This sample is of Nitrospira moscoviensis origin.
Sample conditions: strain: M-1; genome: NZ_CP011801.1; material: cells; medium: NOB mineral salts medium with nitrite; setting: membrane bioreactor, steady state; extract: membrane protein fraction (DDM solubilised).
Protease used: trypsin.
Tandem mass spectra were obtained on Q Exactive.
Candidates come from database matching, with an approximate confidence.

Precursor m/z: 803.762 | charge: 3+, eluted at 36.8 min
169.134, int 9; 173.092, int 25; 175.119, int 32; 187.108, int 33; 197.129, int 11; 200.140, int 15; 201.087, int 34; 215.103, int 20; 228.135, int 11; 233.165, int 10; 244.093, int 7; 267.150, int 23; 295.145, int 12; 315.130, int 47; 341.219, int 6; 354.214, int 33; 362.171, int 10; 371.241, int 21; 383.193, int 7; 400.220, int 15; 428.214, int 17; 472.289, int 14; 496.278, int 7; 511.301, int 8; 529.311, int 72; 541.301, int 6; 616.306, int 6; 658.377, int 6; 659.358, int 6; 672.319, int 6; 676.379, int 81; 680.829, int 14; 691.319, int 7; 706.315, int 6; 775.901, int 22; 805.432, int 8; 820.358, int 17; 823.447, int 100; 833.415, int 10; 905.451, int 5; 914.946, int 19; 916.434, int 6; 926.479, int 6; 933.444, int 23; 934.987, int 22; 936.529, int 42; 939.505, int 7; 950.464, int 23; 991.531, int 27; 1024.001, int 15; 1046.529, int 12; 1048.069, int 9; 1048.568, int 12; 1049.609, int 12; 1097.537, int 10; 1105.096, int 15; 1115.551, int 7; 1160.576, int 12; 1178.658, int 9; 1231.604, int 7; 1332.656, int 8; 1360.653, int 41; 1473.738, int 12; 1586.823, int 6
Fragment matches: y_1 175.119 | y_3 371.241 | y_4 472.289 | y_5 529.311 | y_6 676.379 | y_7 823.447 | y_8 936.529 | y_9 1049.609 | y_10 1178.658 | y_15++ 934.987 | y_16++ 991.531 | y_17++ 1048.069 | y_18++ 1105.096 | b_2 201.087 | b_3 315.130 | b_4 428.214 | b_5 541.301 | b_8 939.505 | b_10 1231.604 | b_10++ 616.306 | b_11 1360.653 | b_11++ 680.829 | b_12 1473.738 | b_13 1586.823 | y_3-NH3 354.214 | y_4-NH3++ 228.135 | y_5-H2O 511.301 | y_6-NH3 659.358 | y_7-H2O 805.432 | y_15-NH3++ 926.479 | b_11-NH3++ 672.319 | a_2 173.092 | a_4 400.220 | a_11 1332.656 | internal-PV-CO 169.134 | internal-PV 197.129 | internal-EN 244.093 | internal-FF-CO 267.150 | internal-FF 295.145 | internal-NLL 341.219 | y_17++ M+1 1048.568
First choice: AENLLNQRYEEILFFGTPVR
Probability correct: 0.99
Could also be: none in contention
Calculated mass: 2408.2488 Da; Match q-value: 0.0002; From protein: Putative Vitamin B12 transporter BtuB (NITMOv2_1830, A0A0K2GBC1)